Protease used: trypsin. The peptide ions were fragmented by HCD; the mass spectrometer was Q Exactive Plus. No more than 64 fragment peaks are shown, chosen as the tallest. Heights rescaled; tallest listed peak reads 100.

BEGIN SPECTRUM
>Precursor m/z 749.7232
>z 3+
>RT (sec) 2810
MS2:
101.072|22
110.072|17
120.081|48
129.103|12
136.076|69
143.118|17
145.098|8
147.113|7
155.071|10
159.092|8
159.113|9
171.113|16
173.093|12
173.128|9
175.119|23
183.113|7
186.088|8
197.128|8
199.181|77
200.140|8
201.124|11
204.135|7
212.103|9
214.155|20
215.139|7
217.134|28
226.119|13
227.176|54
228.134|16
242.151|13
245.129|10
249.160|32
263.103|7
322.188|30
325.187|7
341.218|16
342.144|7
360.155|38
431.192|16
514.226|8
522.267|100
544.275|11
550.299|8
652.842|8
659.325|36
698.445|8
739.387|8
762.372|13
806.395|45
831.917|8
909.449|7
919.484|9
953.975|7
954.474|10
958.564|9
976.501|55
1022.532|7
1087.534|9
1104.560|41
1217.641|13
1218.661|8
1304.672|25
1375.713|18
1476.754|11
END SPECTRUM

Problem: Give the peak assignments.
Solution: 175.119 y1, 522.267 y4, 659.325 y5, 806.395 y6, 919.484 y7, 976.501 y8, 1104.560 y9, 1217.641 y10, 1304.672 y11, 652.842 y11++, 1375.713 y12, 1476.754 y13, 831.917 y15++, 953.975 y17++, 227.176 b2, 341.218 b3, 1087.534 y9-NH3, 544.275 y9-NH3++, 199.181 a2, 143.118 int(GI-CO), 145.098 int(AT-CO), 171.113 int(GI), 173.093 int(AT), 173.128 int(SI-CO), 183.113 int(SI-H2O), 186.088 int(QG), 200.140 int(LN-CO), 201.124 int(SI), 212.103 int(NP), 214.155 int(IQ-CO), 217.134 int(PF-CO), 228.134 int(LN), 242.151 int(IQ), 245.129 int(PF), 263.103 int(FD), 325.187 int(LNP), 360.155 int(PFD), 431.192 int(PFDA), 101.072 Q immonium, 110.072 H immonium, 120.081 F immonium, 136.076 Y immonium, 954.474 y17++ iso1

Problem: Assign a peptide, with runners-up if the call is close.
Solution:
- LLNPFDATASIQGIFHPSYR (99%)

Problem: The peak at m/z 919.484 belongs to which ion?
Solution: Peak at m/z 919.484, assigned y7: the last 7 residues (IFHPSYR), charge 1+.

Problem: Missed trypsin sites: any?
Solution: None were missed.